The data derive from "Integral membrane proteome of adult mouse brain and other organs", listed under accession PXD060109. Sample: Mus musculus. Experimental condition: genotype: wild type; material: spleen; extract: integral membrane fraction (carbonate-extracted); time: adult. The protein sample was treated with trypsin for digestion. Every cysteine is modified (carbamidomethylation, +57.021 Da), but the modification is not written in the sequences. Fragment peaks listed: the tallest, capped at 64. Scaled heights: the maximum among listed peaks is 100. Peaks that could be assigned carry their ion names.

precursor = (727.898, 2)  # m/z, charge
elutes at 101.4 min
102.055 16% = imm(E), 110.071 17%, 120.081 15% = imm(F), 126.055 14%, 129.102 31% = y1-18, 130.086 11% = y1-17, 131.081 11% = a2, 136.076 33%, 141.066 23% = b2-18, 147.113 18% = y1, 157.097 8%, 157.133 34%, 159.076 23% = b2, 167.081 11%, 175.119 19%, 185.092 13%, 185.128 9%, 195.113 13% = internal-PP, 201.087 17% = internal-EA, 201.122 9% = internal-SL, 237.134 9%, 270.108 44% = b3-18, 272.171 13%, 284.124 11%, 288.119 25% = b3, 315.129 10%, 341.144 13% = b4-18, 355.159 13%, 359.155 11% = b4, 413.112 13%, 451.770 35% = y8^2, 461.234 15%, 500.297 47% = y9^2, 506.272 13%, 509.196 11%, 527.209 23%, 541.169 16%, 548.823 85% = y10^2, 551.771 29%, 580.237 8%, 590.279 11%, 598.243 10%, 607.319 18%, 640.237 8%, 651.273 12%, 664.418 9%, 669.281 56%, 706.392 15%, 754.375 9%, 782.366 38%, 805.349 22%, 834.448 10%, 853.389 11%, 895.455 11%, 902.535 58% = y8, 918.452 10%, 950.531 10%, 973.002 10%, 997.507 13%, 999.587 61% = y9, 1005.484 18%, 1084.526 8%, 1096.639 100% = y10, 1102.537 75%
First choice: GTEAPPPPTFSLLK
Estimated confidence: 90%
Mods: none; Explained intensity: 48%; Bond coverage: 6 of 13
Another precursor seems to contribute: AIPGEAGDAAILPSLSQEGQEK, charge 3, m/z 727.71; its peaks: b2 = 185.128, y4 = 461.234, y5 = 590.279, b9 = 782.366, y8 = 918.452, y9 = 1005.484, y10 = 1102.537